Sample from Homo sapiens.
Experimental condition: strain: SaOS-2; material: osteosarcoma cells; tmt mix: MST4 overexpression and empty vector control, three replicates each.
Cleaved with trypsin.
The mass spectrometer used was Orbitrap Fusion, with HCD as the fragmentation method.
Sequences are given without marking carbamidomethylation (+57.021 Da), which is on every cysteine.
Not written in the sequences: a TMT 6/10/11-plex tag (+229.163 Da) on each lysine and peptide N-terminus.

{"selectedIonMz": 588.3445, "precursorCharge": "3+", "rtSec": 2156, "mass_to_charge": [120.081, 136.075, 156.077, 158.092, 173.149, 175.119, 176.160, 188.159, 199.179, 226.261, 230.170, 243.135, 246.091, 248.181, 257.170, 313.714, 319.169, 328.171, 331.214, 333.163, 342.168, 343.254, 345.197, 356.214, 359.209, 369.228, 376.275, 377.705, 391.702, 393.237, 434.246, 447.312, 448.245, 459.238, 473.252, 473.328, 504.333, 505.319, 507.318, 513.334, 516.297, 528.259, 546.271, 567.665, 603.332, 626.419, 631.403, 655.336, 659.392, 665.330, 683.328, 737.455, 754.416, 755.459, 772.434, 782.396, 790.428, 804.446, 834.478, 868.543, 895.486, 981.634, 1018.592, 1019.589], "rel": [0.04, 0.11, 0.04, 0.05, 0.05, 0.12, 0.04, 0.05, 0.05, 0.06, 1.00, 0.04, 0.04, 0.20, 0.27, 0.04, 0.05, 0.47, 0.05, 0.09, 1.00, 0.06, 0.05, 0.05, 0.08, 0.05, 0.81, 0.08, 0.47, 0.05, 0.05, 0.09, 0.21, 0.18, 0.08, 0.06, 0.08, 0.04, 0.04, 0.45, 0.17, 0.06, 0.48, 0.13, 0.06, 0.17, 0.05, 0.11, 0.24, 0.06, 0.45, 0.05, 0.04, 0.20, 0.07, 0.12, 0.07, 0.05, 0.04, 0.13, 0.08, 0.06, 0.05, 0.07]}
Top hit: NDSHVLIELHK, very strong, 99%
Modifications: only the fixed ones | Elemental formula: C73[13C]8H133N19[15N]2O22 | Theoretical neutral mass: 1762.0143 Da | Precursor mass error: -1.5 ppm | Cleavages seen: 9 of 10 | Protein: Cdc42-interacting protein 4 (TRIP10, Q15642)
Peak identities: b4++ 342.168; cleaved tag 230.170; y1 376.275; b3 546.271; b5++ 391.702; b4 683.328; y2 513.334; y2++ 257.170; b6++ 448.245; y4 755.459; b2 459.238; y3 626.419; y5 868.543; b5 782.396; a4 655.336; b4-H2O++ 333.163; b6 895.486; y6 981.634; b3-H2O 528.259; y4-H2O 737.455; y4-H2O++ 369.228; y3++ 313.714; internal IE 243.135